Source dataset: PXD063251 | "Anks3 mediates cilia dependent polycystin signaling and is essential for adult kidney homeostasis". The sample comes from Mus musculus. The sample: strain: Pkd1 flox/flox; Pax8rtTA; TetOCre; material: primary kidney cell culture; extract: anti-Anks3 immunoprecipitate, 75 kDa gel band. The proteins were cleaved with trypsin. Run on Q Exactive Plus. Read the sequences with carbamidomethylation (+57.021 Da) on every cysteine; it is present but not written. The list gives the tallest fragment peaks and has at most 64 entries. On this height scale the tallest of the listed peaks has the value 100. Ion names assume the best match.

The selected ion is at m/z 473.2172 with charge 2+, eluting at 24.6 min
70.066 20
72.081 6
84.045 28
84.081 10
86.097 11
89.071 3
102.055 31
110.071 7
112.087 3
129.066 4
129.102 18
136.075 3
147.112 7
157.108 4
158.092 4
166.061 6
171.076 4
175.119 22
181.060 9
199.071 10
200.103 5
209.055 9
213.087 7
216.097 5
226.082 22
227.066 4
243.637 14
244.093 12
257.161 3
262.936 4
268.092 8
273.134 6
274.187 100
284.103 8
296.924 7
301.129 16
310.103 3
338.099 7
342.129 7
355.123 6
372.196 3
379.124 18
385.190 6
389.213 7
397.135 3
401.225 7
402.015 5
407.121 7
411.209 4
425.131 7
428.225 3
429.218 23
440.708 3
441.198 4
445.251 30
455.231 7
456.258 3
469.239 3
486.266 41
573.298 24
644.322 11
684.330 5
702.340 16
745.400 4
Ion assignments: 70.07 imm P, 72.08 imm V, 84.05 imm E-H2O, 102.06 a1, 112.09 imm R-NH3, 157.11 y1-H2O, 158.09 y1-NH3, 175.12 y1, 213.09 internal PD, 216.10 a2, 226.08 b2-H2O, 227.07 b2-NH3, 243.64 y4++, 244.09 b2, 257.16 y2-NH3, 274.19 y2, 355.12 b3-H2O, 389.21 y3, 469.24 y4-NH3, 486.27 y4, 573.30 y5, 684.33 y6-H2O, 702.34 y6
Leading candidate: ENESPDVR
Probability correct: 0.99
Formula: C37H60N12O17
Error: -0.1 ppm
Share of listed intensity explained: 55%
Cleavages seen: 6 of 7
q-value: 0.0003
Species: Mus musculus